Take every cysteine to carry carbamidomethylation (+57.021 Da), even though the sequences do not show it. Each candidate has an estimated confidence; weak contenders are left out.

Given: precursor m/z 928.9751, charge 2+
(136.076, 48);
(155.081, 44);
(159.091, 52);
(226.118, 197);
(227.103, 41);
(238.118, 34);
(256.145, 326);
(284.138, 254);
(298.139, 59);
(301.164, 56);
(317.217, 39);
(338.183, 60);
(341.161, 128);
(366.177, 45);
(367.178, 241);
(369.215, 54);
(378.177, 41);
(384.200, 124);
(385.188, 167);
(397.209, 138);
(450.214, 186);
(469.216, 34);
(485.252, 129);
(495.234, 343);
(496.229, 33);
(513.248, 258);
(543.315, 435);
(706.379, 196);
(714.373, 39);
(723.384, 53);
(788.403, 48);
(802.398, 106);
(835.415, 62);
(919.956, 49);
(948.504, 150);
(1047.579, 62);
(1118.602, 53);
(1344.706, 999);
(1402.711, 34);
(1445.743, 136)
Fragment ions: 317.217: y_3+ +AVK | 543.315: y_5+ +PE | 706.379: y_6+ +Y | 835.415: y_7+ +E | 948.504: y_8+ +I | 1047.579: y_9+ +V | 1118.602: y_10+ +A | 1344.706: y_12+ +PE | 1445.743: y_13+ +T | 723.384: y_13++ | 226.118: b_3+ +AGP | 513.248: b_5+ +WT | 714.373: y_13-H2O++ | 495.234: b_5-H2O+ | 485.252: a_5+ | 919.956: precursor-H2O++ | 155.081: internal GP | 227.103: internal PE | 256.145: internal PW-CO | 284.138: internal PW | 298.139: internal PEA | 341.161: internal GPW | 367.178: internal PWT-H2O | 385.188: internal PWT | 397.209: internal PEAV | 136.076: Imm-Y | 159.091: Imm-W
Putative peptide: AGPWTPEAVIEYPEAVK (prob. 99%)
Mods: none
Calculated mass: 1855.9356 Da
Intensity explained: 85%
Bond coverage: 10 of 16
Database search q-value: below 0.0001
Source protein: Hcy-binding domain-containing protein (TRIADDRAFT_63716, B3RR62)
Position in protein: 82-98
Neutral mass: 1855.936 Da
Order not fixed by the main ion series: A1-P3, P6-E7, P13-E14, A15-K17

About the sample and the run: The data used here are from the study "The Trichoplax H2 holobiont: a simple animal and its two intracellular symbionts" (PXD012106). The sample analysed here came from Trichoplax sp. H2. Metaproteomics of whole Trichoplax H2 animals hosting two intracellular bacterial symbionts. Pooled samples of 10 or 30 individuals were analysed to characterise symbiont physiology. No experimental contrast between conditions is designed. Conditions of this sample: material: whole animals. Proteins were cut into peptides with trypsin. Fragmentation by HCD; spectra measured on Q Exactive.